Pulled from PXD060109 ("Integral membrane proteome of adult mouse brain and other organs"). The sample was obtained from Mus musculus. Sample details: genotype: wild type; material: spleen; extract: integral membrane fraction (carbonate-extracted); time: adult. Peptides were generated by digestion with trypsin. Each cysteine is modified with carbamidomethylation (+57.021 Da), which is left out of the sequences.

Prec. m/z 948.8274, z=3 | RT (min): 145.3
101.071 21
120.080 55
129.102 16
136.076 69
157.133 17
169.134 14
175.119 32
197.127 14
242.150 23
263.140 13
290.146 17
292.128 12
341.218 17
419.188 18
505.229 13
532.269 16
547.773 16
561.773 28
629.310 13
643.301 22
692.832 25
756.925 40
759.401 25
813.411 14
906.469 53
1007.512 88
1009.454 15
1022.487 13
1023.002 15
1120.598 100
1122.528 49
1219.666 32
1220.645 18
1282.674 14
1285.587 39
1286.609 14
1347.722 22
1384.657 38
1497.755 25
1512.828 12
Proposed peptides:
#1 AINNEMAHQLYVLQVLTFNLLEDR (99%)
Calculated monoisotopic mass: 2843.4640 Da; Precursor error: -1.3 ppm; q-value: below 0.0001; Protein: Engulfment and cell motility protein 1 (Elmo1, Q8BPU7); Protein's organism: Mus musculus; Measured neutral mass: 2843.460 Da; Residues the ladder does not order: A1-Q9, N19-L20
Peak assignments:
175.119,y1
290.146,y2
419.188,y3
532.269,y4
759.401,y6
906.469,y7
1007.512,y8
1120.598,y9
1219.666,y10
1347.722,y11
1009.454,b9
505.229,b9^2
1122.528,b10
561.773,b10^2
1285.587,b11
643.301,b11^2
1384.657,b12
692.832,b12^2
1497.755,b13
813.411,b14^2
157.133,a2
242.150,internal QL
263.140,internal YV
341.218,internal VLQ
101.071,imm Q
120.080,imm F
136.076,imm Y